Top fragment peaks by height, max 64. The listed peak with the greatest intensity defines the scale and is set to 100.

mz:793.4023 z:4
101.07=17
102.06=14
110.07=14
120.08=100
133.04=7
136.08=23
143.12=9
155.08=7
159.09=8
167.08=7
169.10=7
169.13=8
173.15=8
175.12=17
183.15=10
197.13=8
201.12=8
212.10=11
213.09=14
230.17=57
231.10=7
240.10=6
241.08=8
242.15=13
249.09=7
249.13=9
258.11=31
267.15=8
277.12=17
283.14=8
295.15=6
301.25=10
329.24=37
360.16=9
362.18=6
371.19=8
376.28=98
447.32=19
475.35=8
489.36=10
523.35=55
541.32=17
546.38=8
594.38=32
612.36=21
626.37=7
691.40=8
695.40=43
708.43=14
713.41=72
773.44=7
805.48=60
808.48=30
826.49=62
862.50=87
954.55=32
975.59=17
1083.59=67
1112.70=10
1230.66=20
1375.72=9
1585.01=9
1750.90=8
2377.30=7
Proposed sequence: (tmt)-VPDATLQEFFETEGNGC(cam)ALGPNAFK(tmt) (confident)
Chemical formula: C136[13C]8H218N32[15N]2O44S; Calculated mass: 3169.5796 Da; Matched intensity: 82%; Bonds covered: 15 of 24; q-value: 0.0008; Source protein: Glutathione-dependent peroxiredoxin (H16_A3267, Q0K6N0); Position in protein: 8-32; Protein's organism: Cupriavidus necator; Neutral mass: 3169.580 Da; Residues the ladder does not order: P2-D3, F10-A18
Ion assignments:
101.07 Q immonium
102.06 E immonium
120.08 F immonium
133.04 C(cam) immonium
155.08 GP internal
212.10 PN internal
213.09 PD internal
230.17 intact tag
231.10 ET internal
240.10 QE-H2O internal
242.15 LQ internal
249.13 EF-CO internal
258.11 QE internal
267.15 FF-CO internal
277.12 EF internal
283.14 PNA internal
295.15 FF internal
301.25 a1
329.24 b1
371.19 LQE internal
376.28 y1
523.35 y2
541.32 b3
594.38 y3
612.36 b4
691.40 y4-NH3
695.40 b5-H2O
708.43 y4
713.41 b5
805.48 y5
808.48 b6-H2O
826.49 b6
862.50 y6
954.55 b7
975.59 y7
1083.59 b8
1230.66 b9

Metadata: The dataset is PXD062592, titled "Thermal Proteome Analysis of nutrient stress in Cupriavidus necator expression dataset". The sample was taken from Cupriavidus necator H16. Recorded for this sample: strain: H16; material: cells. The peptides come from proteins digested with trypsin. Instrument = Q Exactive. The software merged each recognised isotope cluster into one peak at charge 1.